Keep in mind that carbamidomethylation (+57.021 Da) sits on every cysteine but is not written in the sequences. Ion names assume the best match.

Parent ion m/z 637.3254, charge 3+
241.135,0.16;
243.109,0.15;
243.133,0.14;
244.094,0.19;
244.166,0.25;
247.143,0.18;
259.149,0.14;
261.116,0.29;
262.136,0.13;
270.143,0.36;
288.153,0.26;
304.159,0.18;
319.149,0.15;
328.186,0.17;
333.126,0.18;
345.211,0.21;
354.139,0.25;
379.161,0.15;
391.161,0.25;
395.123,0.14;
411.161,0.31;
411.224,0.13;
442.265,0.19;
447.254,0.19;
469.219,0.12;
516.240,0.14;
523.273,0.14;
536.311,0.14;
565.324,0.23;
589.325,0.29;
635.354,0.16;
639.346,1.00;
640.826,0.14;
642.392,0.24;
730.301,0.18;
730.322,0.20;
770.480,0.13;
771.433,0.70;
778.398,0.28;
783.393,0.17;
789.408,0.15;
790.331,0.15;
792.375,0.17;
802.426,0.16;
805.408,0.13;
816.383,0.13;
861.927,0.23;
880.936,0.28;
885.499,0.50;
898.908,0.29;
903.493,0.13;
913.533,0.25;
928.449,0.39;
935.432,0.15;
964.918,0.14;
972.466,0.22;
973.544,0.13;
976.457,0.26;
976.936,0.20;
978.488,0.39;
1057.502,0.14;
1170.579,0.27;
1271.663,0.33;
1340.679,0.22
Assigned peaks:
- y2, 244.166
- y3, 345.211
- y8, 928.449
- y9, 1057.502
- y10, 1170.579
- y12, 1340.679
- b3, 328.186
- b14++, 783.393
Best match: VVENQGLLESMDHLTPK, 0.90
Elemental formula: C82H136N22O28S
Calculated monoisotopic mass: 1908.9615 Da
Mass error: -3.7 ppm
Explained intensity: 13%
Cleavages seen: 7 of 16
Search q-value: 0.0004
Neutral mass: 1908.954 Da

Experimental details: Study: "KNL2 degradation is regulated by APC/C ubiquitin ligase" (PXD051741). The sample was taken from Arabidopsis thaliana. Experimental condition: extract: IgG bead affinity purification, in-gel tryptic digest. The proteins had been digested by trypsin. Measured on maXis.